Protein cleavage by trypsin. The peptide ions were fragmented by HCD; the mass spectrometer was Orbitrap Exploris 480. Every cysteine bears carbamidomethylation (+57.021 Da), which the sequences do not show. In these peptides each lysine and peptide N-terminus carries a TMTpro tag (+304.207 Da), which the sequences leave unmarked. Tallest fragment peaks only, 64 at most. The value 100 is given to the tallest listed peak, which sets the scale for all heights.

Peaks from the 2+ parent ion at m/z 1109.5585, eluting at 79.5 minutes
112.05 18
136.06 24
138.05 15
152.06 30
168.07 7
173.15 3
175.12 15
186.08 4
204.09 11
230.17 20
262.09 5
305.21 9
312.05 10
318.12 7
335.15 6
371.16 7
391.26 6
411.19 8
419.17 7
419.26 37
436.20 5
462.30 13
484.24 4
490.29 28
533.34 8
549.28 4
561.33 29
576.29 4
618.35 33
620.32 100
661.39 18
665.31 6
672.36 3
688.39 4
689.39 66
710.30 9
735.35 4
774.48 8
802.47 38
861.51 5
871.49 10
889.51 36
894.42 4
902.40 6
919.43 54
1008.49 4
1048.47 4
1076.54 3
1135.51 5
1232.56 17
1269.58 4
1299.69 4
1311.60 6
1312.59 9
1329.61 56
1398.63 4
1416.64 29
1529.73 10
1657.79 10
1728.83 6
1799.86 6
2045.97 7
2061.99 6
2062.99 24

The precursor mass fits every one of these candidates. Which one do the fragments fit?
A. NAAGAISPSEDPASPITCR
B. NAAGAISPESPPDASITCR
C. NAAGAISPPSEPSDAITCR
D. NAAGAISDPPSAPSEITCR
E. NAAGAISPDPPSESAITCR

C, NAAGAISPPSEPSDAITCR.

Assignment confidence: 99%
Peak assignments: {"y5": 620.32, "b5": 689.39, "y12": 1329.61, "y8": 919.43, "b6": 802.47, "b1": 419.26, "b7": 889.51, "b4": 618.35, "y13": 1416.64, "b3": 561.33, "b2": 490.29, "a5": 661.39, "y11": 1232.56, "y1": 175.12, "a2": 462.30, "b7-18": 871.49, "y14": 1529.73, "y16": 1657.79, "y12-17": 1312.59, "tag ion": 305.21, "a6": 774.48, "int(PPSE)": 411.19, "a3": 533.34, "int(PSDA)": 371.16, "y3-17": 419.17, "y2-17": 318.12, "y17": 1728.83, "y12(2+)": 665.31, "y8-17": 902.40, "y2": 335.15, "a1": 391.26, "y12-18": 1311.60, "y18": 1799.86, "y10": 1135.51, "int(TC)": 262.09, "y3": 436.20, "a7": 861.51, "y4": 549.28, "y9": 1048.47, "int(PSDAI)": 484.24, "y13-18": 1398.63, "b11": 1299.69, "y6": 735.35, "b5-17": 672.36}